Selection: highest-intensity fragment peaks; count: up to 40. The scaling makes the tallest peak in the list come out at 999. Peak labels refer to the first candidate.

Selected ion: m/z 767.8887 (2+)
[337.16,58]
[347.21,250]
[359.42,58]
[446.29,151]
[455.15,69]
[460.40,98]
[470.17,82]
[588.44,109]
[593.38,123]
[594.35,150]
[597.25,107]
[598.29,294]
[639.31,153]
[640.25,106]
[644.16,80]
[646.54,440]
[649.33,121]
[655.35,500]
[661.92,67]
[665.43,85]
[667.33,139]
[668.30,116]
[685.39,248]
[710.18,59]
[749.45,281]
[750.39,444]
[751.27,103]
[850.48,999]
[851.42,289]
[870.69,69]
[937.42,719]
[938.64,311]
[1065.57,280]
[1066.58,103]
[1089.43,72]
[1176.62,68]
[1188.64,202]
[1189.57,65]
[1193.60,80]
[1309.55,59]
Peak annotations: 347.21: y3, 446.29: y4, 460.40: y8-H2O^2+, 470.17: b4, 588.44: y10-H2O^2+, 593.38: y5, 597.25: y10^2+, 598.29: b5, 661.92: y11^2+, 667.33: b6-H2O, 685.39: b6, 850.48: y7, 851.42: y7 iso1, 937.42: y8, 1065.57: y9, 1066.58: y9 iso1, 1089.43: b9, 1176.62: y10-NH3, 1188.64: b10, 1189.57: b10 iso1, 1193.60: y10
First choice: VLEQQSPC(cam)FVTAR (confidence 0.99)
Theoretical neutral mass: 1533.7610 Da; Mass error: +1.2 ppm; Intensity explained: 58%; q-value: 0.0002; Source protein: Uncharacterized protein (MXAN_0048, Q1DG92); Location: 18-30; Protein's organism: Myxococcus xanthus; Observed mass: 1533.763 Da

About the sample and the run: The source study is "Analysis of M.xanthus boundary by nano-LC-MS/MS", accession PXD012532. The material is from Myxococcus xanthus DK 1622. Conditions of this sample: strain: DK1622; material: colony cells from interaction zone; medium: CTT agar (1.5%); pairing: wild type with wild type (non-boundary); genotype: wild type. Digested with trypsin. The fragmentation method was CID, and the measurements were made on LTQ Orbitrap Velos. The fragment scans are low resolution (about ±0.5 m/z).